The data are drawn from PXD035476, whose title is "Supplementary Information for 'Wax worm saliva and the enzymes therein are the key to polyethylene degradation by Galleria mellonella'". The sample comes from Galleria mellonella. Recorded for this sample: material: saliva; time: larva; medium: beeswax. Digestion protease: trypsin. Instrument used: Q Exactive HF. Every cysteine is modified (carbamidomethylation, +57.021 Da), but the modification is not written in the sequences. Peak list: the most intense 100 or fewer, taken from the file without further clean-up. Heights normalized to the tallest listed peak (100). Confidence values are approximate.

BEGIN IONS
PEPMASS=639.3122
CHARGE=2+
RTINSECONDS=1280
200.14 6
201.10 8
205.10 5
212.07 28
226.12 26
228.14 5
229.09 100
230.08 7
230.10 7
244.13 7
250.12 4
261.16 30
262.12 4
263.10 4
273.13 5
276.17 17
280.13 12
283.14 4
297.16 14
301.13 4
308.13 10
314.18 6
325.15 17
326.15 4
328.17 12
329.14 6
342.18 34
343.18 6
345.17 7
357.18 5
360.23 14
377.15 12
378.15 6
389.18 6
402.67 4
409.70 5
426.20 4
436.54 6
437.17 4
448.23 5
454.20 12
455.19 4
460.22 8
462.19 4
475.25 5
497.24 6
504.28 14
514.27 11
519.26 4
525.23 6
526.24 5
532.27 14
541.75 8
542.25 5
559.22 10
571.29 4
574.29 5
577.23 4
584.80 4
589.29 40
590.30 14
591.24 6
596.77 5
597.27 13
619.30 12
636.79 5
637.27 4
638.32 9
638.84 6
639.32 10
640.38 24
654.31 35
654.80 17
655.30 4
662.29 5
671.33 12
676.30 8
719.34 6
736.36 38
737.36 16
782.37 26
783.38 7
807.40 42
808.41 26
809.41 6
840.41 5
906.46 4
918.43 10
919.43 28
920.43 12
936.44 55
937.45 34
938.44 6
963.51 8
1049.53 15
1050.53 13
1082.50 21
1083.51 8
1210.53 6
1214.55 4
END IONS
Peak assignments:
- 261.16: y2 +NK
- 360.23: y3 +V
- 475.25: y4 +D
- 532.27: y5 +G
- 589.29: y6 +G
- 736.36: y7 +F
- 807.40: y8 +A
- 936.44: y9 +E
- 1049.53: y10 +I
- 229.09: b2 +NN
- 342.18: b3 +I
- 244.13: y2-17
- 514.27: y5-18
- 571.29: y6-18
- 719.34: y7-17
- 918.43: y9-18
- 460.22: y9-17^2
- 212.07: b2-17
- 325.15: b3-17
- 454.20: b4-17
- 525.23: b5-17
- 201.10: a2
- 200.14: int NI-28
- 205.10: int FG
- 228.14: int NI
- 230.08: int GGD
- 262.12: int FGG
- 329.14: int DVN
- 357.18: int NIE
- 377.15: int FGGD
- 230.10: b2 iso1
- 326.15: b3-17 iso1
- 343.18: b3 iso1
- 378.15: int FGGD iso1
- 590.30: y6 iso1
- 737.36: y7 iso1
- 808.41: y8 iso1
- 809.41: y8 iso2
- 937.45: y9 iso1
- 1050.53: y10 iso1
Proposed peptide: NNIEAFGGDVNK
Match confidence: confident
Mods: none
Elemental formula: C54H84N16O20
Calculated monoisotopic mass: 1276.6048 Da
Share of listed intensity explained: 56%
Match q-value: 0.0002
Precursor neutral mass: 1276.610 Da